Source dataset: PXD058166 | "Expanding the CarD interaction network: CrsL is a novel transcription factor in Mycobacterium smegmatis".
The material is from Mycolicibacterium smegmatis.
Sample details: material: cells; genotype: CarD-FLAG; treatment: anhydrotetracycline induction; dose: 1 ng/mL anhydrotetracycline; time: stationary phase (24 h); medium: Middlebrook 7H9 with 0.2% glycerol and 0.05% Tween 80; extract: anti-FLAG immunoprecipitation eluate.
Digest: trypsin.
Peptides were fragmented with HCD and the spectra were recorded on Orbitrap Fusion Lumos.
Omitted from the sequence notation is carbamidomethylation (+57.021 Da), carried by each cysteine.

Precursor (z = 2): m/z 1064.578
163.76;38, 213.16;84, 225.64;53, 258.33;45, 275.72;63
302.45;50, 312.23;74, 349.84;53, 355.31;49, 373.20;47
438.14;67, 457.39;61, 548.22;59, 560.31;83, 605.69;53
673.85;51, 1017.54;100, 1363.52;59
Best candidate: IVVLSGDQLDALCALGLQSR
Certainty: tentative, 60%
Alternative assignments: none of these (tentative, 40%)
Peak assignments: 1017.54 -> y9 | 213.16 -> b2 | 560.31 -> y5 | 312.23 -> b3